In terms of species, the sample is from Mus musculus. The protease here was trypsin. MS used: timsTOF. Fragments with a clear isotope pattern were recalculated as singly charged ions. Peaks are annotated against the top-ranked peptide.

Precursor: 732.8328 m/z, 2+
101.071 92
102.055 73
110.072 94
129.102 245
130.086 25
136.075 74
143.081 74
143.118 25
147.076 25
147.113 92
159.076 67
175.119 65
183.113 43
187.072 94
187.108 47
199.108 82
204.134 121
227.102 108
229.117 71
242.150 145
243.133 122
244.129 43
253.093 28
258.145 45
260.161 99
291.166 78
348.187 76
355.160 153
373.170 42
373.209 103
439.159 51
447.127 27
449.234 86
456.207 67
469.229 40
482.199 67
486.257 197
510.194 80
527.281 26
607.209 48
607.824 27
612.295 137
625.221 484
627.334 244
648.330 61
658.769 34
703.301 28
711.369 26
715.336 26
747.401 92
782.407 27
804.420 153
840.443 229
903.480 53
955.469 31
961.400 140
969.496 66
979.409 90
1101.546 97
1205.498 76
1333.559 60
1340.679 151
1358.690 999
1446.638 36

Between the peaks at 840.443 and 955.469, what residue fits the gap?
A gap of 115.026 fits aspartate (D), residue mass 115.027.

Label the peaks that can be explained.
- y2 +QL, 260.161
- y4 +PE, 486.257
- y7 +PKE, 840.443
- y8 +D, 955.469
- b2 +GE, 187.072
- b5 +EGH, 510.194
- b6 +D, 625.221
- b9 +PKE, 979.409
- b11 +PE, 1205.498
- b12 +Q, 1333.559
- y2-H2O, 242.150
- y2-NH3, 243.133
- y4-NH3, 469.229
- b6-H2O, 607.209
- b9-H2O, 961.400
- b12-NH3++, 658.769
- a2, 159.076
- a5, 482.199
- PEQ internal, 355.160
- EGHD internal, 439.159
- immonium Q, 101.071
- immonium E, 102.055
- immonium H, 110.072

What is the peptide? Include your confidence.
GEEGHDPKEPEQL (0.99)

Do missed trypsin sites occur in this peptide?
Total missed: 1 (after K8).

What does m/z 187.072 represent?
m/z 187.072 represents b2, namely the first 2 residues (GE), charge 1+.

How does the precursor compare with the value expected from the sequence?
The theoretical m/z is 732.8337, which gives an error of -1.2 ppm.

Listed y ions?
y2, y4, y7 and y8.